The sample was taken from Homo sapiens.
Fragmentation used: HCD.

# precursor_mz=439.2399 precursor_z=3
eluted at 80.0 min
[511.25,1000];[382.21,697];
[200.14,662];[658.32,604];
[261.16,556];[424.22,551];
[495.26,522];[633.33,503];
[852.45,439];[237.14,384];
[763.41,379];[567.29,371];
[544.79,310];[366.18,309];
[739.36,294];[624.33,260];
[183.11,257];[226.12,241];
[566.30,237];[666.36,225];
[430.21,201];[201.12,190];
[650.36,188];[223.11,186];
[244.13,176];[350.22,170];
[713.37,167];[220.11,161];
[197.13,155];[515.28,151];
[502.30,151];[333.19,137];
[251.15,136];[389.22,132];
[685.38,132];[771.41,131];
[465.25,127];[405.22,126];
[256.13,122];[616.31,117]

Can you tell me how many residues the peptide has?
11 amino acid residues.

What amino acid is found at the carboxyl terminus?
Lysine, written K.

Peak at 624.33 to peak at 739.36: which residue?
Gap: 115.03 | Match: aspartate (D) | Residue mass: 115.03

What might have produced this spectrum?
{"NLVHLDLSYNK": "99%"}

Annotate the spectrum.
183.11 int LS-H2O
200.14 a2
201.12 int LS
237.14 int VH
244.13 y2-NH3
251.15 int HL
256.13 y4²⁺
261.16 y2
350.22 int LVH
366.18 int HLD
424.22 y3
465.25 int VHLD
495.26 y8²⁺
511.25 y4
544.79 y9²⁺
624.33 y5
739.36 y6
852.45 y7